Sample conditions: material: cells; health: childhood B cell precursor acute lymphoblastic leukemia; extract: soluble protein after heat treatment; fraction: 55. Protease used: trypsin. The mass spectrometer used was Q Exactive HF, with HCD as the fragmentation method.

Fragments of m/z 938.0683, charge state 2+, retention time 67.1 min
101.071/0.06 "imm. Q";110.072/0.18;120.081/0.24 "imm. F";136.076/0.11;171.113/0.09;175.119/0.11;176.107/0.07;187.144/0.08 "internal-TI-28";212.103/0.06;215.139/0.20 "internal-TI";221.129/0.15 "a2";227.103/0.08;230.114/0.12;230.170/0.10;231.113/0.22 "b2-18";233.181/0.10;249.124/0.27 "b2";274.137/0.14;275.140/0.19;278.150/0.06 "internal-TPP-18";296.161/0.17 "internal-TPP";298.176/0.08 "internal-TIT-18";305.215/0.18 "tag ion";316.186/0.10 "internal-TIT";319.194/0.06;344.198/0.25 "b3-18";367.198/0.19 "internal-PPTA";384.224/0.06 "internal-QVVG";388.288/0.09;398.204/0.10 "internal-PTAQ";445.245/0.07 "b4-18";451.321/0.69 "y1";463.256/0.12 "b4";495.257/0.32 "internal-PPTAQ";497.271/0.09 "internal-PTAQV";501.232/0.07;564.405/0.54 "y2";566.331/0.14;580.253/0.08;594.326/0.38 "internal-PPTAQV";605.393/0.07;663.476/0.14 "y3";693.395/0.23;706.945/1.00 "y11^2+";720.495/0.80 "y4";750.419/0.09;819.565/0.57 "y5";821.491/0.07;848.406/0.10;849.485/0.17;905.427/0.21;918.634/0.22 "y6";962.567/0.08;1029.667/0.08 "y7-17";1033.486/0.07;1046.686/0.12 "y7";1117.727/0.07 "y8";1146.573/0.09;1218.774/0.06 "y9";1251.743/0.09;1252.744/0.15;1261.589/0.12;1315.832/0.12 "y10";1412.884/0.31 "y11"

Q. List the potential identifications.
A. FTITPPTAQVVGVLK[+304.2071], probability 99%

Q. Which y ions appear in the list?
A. y1, y2, y3, y4, y5, y6, y7, y8, y9, y10 and y11.

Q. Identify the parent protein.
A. F-actin-capping protein subunit alpha-1 (CAPZA1, P52907), residues 179 to 193.